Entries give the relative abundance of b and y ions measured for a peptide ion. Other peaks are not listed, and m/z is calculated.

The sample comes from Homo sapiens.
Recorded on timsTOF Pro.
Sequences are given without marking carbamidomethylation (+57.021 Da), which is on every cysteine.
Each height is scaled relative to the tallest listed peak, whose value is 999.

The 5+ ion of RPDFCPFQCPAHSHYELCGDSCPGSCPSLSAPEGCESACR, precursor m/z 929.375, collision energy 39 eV
254.161 [520][b2]  533.208 [999][y9^2]  568.727 [208][y10^2]
612.243 [100][y11^2]  760.827 [404][y14^2]  782.292 [304][y6]
800.843 [458][b13^2]  839.313 [204][y7]  961.396 [362][y18^2]
968.356 [487][y8]  1015.425 [350][b16^2]  1048.467 [375][b8]
1065.409 [779][y9]  1136.446 [262][y10]  1208.498 [133][b9]
1223.478 [246][y11]  1361.538 [412][b22^2]  1562.107 [92][b26^2]

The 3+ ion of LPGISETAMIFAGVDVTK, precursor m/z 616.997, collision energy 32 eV
418.729 [911][y8^2]  462.256 [698][y4]  468.282 [463][b5]
618.346 [999][y6]  689.383 [881][y7]  698.372 [764][b7]
769.409 [507][b8]  836.451 [646][y8]  900.450 [426][b9]
949.535 [573][y9]  1013.534 [360][b10]

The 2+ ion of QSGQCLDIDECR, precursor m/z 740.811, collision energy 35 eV
273.119 [586][b3]  335.150 [537][y2]  401.178 [413][b4]
464.192 [395][y3]  561.209 [519][b5]  579.219 [728][y4]
674.293 [320][b6]  692.303 [719][y5]  789.320 [462][b7]
807.330 [870][y6]  920.414 [999][y7]  1017.431 [44][b9]
1080.445 [351][y8]  1146.473 [258][b10]  1208.503 [244][y9]
1265.525 [306][y10]  1352.557 [226][y11]

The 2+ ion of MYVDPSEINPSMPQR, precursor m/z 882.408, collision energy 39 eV
394.180 [906][b3]  400.230 [784][y3]  509.206 [999][b4]
715.356 [756][y6]  829.398 [700][y7]  935.418 [467][b8]
1049.461 [588][b9]  1146.514 [215][b10]  1158.557 [196][y10]
1255.610 [280][y11]  1469.705 [373][y13]

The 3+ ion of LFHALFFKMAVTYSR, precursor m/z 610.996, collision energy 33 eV
313.169 [497][y5^2]  348.687 [653][y6^2]  398.219 [342][b3]
438.742 [204][b7^2]  469.256 [604][b4]  625.324 [608][y10^2]
625.330 [999][y5]  696.367 [848][y6]  717.384 [409][y12^2]
876.477 [253][b7]  1004.572 [329][b8]  1206.649 [351][b10]

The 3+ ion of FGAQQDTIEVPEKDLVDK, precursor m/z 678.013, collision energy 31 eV
276.134 [470][b3]  472.258 [999][y8^2]  474.292 [853][y4]
647.278 [308][b6]  693.380 [540][y12^2]  717.414 [454][y6]
748.326 [340][b7]  750.893 [913][y13^2]  914.470 [351][y16^2]
942.981 [864][y17^2]  943.463 [119][b17^2]  943.509 [767][y8]
990.453 [270][b9]  1089.521 [270][b10]

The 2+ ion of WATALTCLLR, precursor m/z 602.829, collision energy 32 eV
662.365 [976][y5]  775.449 [999][y6]  846.487 [558][y7]
947.534 [105][y8]  1018.571 [895][y9]

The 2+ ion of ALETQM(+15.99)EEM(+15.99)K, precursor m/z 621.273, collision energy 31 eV
543.277 [999][b5]  819.355 [553][b7]  827.327 [661][y6]
928.375 [715][y7]  1057.418 [476][y8]

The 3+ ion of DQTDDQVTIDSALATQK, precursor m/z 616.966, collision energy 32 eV
244.093 [999][b2]  447.256 [331][y4]  460.167 [313][b4]
560.340 [373][y5]  575.194 [451][b5]  631.377 [788][y6]
703.253 [343][b6]  718.409 [367][y7]  802.321 [481][b7]
833.436 [806][y8]  903.369 [367][b8]  946.520 [307][y9]
1047.568 [289][y10]

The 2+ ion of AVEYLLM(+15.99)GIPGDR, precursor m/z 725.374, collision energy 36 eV
300.155 [569][b3]  444.220 [999][y4]  463.219 [728][b4]
557.304 [443][y5]  576.303 [834][b5]  614.326 [635][y6]
689.387 [185][b6]  761.361 [251][y7]  836.422 [450][b7]
874.445 [364][y8]  893.444 [351][b8]  987.529 [423][y9]
1006.528 [377][b9]  1279.635 [212][y11]

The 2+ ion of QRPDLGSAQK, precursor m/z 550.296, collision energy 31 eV
490.262 [490][y5]  497.247 [764][b4]  603.346 [529][y6]
610.331 [457][b5]  667.352 [320][b6]  754.384 [581][b7]
815.426 [790][y8]  825.421 [542][b8]  953.480 [999][b9]

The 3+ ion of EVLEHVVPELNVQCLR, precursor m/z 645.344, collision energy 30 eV
448.234 [784][y3]  452.250 [999][b8^2]  576.292 [784][y4]
608.304 [325][b5]  675.361 [459][y5]  707.372 [337][b6]
732.393 [296][y12^2]  789.404 [267][y6]  806.441 [459][b7]
823.914 [540][b14^2]  853.456 [505][y14^2]  902.488 [279][y7]
1032.536 [331][b9]  1145.620 [505][b10]  1646.821 [337][b14]

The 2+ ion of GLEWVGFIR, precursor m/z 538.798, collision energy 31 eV
435.271 [571][y3]  486.235 [303][b4]  492.293 [856][y4]
585.303 [407][b5]  591.361 [999][y5]  777.441 [540][y6]
906.483 [342][y7]

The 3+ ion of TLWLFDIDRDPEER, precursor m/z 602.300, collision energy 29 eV
215.139 [777][b2]  304.162 [708][y2]  401.196 [999][y6^2]
530.257 [618][y4]  646.299 [812][y10^2]  702.841 [215][y11^2]
795.881 [798][y12^2]